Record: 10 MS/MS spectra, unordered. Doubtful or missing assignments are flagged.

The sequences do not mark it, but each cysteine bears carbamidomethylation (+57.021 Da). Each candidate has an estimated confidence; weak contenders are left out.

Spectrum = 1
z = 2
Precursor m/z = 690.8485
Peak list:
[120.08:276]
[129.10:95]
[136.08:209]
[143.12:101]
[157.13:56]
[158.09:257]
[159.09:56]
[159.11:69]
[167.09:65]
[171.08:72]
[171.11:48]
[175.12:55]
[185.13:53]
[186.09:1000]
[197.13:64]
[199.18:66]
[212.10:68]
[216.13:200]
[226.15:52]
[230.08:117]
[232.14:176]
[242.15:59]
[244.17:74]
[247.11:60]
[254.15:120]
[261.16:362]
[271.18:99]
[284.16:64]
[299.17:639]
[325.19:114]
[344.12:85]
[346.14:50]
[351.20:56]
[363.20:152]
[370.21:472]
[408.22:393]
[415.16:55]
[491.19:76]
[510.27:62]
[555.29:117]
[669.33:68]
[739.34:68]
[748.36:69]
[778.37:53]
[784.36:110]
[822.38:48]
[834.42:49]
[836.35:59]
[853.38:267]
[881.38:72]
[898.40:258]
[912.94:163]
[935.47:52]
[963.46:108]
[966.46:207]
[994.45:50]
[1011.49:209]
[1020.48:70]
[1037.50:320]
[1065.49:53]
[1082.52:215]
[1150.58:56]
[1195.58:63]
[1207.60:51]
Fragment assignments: [(669.33, "y(5)"), (784.36, "y(6)"), (898.40, "y(7)"), (1011.49, "y(8)"), (1082.52, "y(9)"), (1195.58, "y(10)"), (186.09, "b(2)"), (299.17, "b(3)"), (370.21, "b(4)"), (129.10, "y(1)-H2O"), (881.38, "y(7)-NH3"), (994.45, "y(8)-NH3"), (1065.49, "y(9)-NH3"), (158.09, "a(2)"), (271.18, "a(3)"), (242.15, "int GIA")]
Top candidate: QGIAINN[Deamidated]EVLT[Phospho]K
Confidence: probable
Lower-ranked matches: QGIAIN[Deamidated]NEVLT[Phospho]K - outside chance
The peaks do not settle the modification site.

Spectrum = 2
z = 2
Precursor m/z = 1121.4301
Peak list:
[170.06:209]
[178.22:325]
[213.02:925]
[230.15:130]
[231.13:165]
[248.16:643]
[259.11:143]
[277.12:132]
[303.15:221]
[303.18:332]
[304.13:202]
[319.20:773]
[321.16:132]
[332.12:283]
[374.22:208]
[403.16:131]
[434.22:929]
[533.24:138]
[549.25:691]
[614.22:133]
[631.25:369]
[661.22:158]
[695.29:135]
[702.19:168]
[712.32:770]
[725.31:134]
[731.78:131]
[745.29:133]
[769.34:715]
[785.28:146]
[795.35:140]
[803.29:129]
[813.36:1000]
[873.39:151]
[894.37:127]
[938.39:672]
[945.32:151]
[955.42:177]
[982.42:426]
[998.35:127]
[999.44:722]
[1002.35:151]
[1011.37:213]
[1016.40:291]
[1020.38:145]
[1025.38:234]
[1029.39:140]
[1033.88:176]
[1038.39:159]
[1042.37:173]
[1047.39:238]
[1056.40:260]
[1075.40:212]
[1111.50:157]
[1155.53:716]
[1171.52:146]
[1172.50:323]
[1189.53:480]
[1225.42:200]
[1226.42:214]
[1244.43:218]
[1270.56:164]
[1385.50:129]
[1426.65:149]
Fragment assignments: nothing assigned
Top candidate: no reliable match

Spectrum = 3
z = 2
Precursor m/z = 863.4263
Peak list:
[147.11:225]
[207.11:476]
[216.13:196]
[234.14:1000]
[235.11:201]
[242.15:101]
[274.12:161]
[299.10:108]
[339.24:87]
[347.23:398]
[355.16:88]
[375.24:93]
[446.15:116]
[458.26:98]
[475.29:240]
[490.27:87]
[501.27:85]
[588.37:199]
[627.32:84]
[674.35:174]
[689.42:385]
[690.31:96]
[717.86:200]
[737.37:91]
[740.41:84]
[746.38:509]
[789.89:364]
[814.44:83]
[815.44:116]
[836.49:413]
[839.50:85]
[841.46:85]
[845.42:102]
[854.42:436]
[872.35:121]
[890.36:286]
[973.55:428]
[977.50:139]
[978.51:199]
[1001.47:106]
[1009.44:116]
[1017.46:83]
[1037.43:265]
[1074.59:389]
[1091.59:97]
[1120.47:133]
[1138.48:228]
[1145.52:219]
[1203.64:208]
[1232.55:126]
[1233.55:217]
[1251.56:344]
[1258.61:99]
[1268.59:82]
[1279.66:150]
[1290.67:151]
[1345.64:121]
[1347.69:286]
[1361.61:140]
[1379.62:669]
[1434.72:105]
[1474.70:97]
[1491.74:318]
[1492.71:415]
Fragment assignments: nothing assigned
Top candidate: unidentified

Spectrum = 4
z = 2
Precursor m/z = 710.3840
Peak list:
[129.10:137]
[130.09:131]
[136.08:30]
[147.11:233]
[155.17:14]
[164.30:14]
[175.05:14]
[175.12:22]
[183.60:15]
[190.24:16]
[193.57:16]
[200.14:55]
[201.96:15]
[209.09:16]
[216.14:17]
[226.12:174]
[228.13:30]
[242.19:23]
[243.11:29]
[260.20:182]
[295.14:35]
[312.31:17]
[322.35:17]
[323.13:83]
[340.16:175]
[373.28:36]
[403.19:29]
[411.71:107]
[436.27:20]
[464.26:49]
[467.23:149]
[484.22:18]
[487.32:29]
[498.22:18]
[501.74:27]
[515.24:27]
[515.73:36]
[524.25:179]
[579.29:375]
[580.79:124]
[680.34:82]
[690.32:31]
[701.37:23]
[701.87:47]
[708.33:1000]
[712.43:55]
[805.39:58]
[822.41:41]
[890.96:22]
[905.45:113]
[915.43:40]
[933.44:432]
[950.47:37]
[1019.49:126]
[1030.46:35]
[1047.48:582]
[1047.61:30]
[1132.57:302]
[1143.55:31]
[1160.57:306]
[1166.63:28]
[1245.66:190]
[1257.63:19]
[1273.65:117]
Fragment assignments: nothing assigned
Top candidate: no reliable match

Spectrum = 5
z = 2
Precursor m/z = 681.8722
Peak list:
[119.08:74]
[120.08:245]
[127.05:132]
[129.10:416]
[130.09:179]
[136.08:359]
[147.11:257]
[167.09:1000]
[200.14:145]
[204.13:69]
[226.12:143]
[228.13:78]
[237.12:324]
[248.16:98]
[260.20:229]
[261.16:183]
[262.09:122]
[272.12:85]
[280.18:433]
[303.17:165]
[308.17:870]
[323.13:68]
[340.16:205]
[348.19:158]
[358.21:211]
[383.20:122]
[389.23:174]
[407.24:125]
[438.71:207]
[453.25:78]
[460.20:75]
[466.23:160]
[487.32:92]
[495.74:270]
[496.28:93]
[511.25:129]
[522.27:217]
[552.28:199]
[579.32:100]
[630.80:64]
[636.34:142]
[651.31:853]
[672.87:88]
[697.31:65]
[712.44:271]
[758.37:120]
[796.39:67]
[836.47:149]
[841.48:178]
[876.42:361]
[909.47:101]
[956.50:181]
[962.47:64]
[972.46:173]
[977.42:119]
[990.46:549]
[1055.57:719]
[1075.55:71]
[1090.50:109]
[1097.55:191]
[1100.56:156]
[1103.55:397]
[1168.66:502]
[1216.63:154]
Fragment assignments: nothing assigned
Top candidate: no confident match

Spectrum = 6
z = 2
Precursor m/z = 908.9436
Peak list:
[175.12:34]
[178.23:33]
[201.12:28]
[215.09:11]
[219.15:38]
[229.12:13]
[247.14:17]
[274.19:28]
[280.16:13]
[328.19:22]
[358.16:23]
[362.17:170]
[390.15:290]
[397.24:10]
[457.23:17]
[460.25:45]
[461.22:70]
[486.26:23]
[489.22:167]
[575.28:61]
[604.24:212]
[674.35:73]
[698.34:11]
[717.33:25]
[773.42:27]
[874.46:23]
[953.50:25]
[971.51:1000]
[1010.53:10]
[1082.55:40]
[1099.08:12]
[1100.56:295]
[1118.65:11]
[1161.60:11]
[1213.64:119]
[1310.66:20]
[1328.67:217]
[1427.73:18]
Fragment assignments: nothing assigned
Top candidate: not identified

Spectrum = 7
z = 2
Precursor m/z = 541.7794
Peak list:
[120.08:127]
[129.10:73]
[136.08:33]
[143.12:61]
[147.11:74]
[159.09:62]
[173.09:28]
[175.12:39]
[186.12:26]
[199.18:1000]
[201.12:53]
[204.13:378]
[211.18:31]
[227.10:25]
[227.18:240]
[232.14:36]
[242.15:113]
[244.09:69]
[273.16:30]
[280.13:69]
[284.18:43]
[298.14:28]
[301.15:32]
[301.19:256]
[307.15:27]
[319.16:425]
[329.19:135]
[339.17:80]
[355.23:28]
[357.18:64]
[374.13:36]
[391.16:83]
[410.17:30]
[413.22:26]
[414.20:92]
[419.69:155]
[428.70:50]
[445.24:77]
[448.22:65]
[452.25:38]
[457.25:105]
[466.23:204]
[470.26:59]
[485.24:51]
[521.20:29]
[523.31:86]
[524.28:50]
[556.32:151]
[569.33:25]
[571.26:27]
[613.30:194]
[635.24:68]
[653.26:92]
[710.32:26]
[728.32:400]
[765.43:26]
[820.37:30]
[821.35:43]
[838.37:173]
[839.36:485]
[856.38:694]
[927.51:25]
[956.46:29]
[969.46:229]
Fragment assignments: nothing assigned
Top candidate: not identified

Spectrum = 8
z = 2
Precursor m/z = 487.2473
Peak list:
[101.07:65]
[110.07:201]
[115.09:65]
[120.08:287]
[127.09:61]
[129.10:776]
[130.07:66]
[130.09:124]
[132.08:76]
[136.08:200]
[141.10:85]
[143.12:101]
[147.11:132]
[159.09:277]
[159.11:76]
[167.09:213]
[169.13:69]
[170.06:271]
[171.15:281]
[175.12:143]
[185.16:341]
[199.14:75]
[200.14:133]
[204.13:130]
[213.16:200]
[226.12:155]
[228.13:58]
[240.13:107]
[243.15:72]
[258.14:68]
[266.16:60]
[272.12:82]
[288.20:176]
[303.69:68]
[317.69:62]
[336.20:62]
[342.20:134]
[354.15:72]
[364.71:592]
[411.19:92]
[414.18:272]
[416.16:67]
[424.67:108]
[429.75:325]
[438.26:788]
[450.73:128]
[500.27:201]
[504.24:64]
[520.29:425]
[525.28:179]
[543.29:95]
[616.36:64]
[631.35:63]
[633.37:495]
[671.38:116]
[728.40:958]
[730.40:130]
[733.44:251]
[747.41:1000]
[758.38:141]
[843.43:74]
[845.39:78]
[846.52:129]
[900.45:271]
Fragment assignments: [(175.12, "y(1)"), (288.20, "y(2)"), (845.39, "y(6)"), (243.15, "b(2)"), (520.29, "y(4)-H3PO4"), (633.37, "y(5)-H3PO4"), (747.41, "y(6)-H3PO4"), (414.18, "y(6)-H2O^2"), (226.12, "b(2)-NH3"), (438.26, "parent-H3PO4^2"), (136.08, "imm(Y)")]
Top candidate: KNIYS[Phospho]IR
Confidence: secure
Lower-ranked matches: nothing close

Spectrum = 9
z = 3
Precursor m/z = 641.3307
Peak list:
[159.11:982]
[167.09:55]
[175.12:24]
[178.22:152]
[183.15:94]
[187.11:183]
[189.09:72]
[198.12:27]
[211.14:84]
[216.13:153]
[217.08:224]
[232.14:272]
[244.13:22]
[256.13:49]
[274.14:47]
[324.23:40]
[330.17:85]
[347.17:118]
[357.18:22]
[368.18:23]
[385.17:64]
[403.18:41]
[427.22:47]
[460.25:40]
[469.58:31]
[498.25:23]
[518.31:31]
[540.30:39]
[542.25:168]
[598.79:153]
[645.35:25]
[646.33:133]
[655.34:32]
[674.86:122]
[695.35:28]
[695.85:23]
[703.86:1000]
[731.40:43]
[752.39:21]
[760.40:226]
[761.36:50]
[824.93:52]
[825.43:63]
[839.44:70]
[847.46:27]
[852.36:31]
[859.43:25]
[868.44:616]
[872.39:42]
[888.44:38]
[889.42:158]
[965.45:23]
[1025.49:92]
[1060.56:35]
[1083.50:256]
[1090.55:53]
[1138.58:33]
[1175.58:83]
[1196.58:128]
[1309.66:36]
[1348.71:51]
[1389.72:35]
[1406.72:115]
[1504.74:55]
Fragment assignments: nothing assigned
Top candidate: no confident match

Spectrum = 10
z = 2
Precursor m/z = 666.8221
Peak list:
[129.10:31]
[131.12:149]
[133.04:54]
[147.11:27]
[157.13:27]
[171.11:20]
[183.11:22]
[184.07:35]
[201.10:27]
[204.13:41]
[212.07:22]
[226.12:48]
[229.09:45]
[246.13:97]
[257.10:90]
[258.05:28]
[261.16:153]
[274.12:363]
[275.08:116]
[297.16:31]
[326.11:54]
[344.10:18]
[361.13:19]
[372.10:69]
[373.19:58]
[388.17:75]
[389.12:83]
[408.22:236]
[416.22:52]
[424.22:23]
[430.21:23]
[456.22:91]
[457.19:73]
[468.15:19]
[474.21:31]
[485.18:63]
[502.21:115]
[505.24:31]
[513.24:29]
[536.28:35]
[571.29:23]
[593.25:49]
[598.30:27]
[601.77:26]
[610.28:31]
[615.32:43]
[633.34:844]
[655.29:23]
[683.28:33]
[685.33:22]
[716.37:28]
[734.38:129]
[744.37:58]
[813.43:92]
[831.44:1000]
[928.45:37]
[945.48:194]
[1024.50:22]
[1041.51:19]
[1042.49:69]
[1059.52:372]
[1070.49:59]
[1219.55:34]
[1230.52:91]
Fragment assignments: [(147.11, "y(1)"), (831.44, "y(6)"), (416.22, "y(6)^2"), (945.48, "y(7)"), (1059.52, "y(8)"), (1219.55, "y(9)"), (610.28, "y(9)^2"), (274.12, "b(2)"), (388.17, "b(3)"), (502.21, "b(4)"), (129.10, "y(1)-H2O"), (813.43, "y(6)-H2O"), (928.45, "y(7)-NH3"), (1041.51, "y(8)-H2O"), (1042.49, "y(8)-NH3"), (601.77, "y(9)-NH3^2"), (485.18, "b(4)-NH3"), (246.13, "a(2)"), (474.21, "a(4)"), (201.10, "int NN-CO"), (229.09, "int NN"), (275.08, "int CN"), (389.12, "int CNN"), (598.30, "int Y[Phospho]KLI"), (133.04, "imm(C(cam))")]
Top candidate: LCNNSY[Phospho]KLIK
Confidence: secure
Lower-ranked matches: nothing close

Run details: Organism of origin: Plasmodium berghei anka. The study examines the role of the SKP1/Cullin1/FBXO1 E3 ubiquitin ligase complex across Plasmodium berghei development. These runs are anti-HA co-immunoprecipitations of HA-tagged complex components (for example RBX1, SKP1, FBXO1, FBXL2, CDPK1) from purified gametocytes or ookinetes, compared with untagged wild-type controls, to identify interacting proteins.